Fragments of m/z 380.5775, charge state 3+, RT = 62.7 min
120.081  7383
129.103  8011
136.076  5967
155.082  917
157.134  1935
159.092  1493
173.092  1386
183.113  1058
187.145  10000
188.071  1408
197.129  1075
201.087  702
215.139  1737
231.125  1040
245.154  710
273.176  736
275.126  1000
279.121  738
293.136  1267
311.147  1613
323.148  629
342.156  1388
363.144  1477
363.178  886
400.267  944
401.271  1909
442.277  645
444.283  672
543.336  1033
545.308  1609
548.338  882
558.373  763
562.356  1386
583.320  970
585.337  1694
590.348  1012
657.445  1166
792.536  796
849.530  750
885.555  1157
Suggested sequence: KLKLYALYK [low, 50%] or TLLTVVARLGP [very low, 5%]
Another sequence also explains some of the peaks.
Fragment matches for the first candidate:
129.10 → y1-H2O
136.08 → imm Y

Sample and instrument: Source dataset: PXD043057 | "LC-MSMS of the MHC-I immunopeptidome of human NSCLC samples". The sample material stems from Homo sapiens. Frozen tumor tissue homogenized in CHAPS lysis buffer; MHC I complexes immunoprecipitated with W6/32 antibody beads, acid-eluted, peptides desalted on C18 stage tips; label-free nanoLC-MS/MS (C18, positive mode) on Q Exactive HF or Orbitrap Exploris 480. The workflow contained no protease digestion step.